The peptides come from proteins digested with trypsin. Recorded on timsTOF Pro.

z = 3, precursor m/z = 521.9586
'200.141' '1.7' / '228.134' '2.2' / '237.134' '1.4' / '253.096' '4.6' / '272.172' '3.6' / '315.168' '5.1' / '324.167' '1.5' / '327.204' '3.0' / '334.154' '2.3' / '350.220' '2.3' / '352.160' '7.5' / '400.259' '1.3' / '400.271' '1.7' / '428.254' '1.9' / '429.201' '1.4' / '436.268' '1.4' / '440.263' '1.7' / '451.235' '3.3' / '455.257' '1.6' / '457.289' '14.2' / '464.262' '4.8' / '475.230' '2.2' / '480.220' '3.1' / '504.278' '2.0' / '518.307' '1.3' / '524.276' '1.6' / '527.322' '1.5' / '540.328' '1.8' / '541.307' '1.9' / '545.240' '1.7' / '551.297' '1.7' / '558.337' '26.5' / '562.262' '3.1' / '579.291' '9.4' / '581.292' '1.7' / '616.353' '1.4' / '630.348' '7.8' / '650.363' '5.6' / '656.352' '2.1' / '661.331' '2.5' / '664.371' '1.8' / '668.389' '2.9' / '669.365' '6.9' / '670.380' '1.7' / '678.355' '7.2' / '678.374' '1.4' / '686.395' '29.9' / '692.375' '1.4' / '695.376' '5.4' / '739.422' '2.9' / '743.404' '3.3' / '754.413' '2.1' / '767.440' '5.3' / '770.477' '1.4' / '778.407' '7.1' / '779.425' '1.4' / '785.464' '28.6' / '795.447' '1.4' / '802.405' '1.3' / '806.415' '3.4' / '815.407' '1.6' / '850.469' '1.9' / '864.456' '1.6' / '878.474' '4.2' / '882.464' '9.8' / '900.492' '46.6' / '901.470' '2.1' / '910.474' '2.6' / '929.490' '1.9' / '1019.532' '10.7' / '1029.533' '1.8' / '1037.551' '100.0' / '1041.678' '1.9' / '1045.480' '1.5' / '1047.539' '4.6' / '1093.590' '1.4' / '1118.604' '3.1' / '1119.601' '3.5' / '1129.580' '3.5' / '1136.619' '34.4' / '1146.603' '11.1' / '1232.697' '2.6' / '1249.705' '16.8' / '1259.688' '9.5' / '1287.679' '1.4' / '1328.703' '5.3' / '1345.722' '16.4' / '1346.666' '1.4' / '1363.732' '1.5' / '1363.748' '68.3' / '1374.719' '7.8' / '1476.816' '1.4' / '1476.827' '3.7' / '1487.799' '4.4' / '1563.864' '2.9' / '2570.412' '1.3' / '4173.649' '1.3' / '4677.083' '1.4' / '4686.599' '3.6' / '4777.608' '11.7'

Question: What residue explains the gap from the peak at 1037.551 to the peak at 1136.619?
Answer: Delta = 99.068; match: valine (V) (residue mass 99.068).

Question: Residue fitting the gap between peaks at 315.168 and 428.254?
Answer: Gap of 113.086 observed, consistent with residue mass 113.084 for leucine or isoleucine (L/I).

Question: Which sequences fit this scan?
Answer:
1. SINLVHDVQTGKPR (99%)

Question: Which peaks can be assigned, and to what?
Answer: 1037.551 (y9), 1363.748 (y12), 900.492 (y8), 1136.619 (y10), 686.395 (y6), 785.464 (y7), 558.337 (y5), 1249.705 (y11), 457.289 (y4), 1019.532 (y9-H2O), 352.160 (int(VHD)), 669.365 (y6-NH3), 695.376 (b13++), 315.168 (b3), 464.262 (int(NLVH)), 253.096 (int(HD)), 878.474 (b8), 1476.827 (y13), 272.172 (y2), 1119.601 (y10-NH3), 480.220 (int(HDVQ)), 1118.604 (y10-H2O), 327.204 (int(NLV)), 1563.864 (p), 668.389 (y6-H2O), 350.220 (int(LVH)), 228.134 (int(IN)), 541.307 (y5-NH3), 428.254 (b4), 540.328 (y5-H2O), 200.141 (int(IN-CO)), 400.271 (y3), 440.263 (y4-NH3), 455.257 (y12+++), 527.322 (b5), 616.353 (y11-H2O++), 237.134 (int(VH)), 400.259 (a4)